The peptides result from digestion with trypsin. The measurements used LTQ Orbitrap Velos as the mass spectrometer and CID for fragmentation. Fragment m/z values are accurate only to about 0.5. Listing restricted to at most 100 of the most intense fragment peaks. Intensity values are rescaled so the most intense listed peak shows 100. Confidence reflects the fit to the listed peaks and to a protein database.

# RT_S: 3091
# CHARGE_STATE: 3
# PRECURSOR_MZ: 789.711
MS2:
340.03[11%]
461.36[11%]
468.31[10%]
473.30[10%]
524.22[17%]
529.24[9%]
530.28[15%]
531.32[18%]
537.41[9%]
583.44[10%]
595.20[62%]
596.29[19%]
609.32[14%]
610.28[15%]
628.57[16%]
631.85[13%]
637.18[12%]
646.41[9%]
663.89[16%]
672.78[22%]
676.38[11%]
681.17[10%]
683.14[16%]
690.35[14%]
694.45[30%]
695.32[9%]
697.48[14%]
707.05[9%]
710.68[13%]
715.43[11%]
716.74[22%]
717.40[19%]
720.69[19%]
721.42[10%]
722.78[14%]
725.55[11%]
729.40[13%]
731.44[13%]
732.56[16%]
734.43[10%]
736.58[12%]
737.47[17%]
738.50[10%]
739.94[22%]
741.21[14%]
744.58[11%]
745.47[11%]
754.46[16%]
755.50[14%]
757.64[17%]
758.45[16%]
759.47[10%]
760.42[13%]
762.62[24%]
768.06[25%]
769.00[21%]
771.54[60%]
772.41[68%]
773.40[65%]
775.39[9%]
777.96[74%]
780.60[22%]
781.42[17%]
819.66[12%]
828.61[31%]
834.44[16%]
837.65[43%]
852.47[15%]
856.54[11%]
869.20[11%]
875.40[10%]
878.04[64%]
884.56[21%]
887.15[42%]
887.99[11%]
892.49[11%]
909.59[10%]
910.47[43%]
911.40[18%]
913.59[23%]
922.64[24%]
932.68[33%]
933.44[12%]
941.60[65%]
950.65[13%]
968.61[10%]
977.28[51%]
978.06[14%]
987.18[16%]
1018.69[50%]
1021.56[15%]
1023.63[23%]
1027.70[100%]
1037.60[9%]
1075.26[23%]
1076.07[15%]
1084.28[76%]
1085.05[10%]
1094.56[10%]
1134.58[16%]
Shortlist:
#1 VTITANGDDEKEALDTVAETM[+15.9949]K (confident)
Chemical formula: C97H163N25O41S; Intensity explained: 44%; Bond coverage: 15 of 21; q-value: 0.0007; Residues whose order the peaks leave open: G7-D8, D9-E12, D15-T16, M21-K22
Labelled peaks: 524.22 y4; 595.20 y5; 596.29 y5 iso1; 676.38 y12(2+) or y6-H2O; 694.45 y6; 695.32 y6 iso1; 729.40 b14(2+); 772.41 b8; 777.96 b15-H2O(2+); 828.61 b16-H2O(2+); 837.65 b16(2+); 878.04 b17-H2O(2+); 884.56 y16(2+); 887.15 b17(2+); 910.47 y8; 911.40 y8 iso1; 922.64 b18(2+); 941.60 y17(2+); 977.28 y18(2+); 987.18 b19(2+); 1023.63 y9; 1027.70 y19(2+); 1037.60 b20(2+); 1084.28 y20(2+); 1094.56 y10; 1134.58 y21(2+)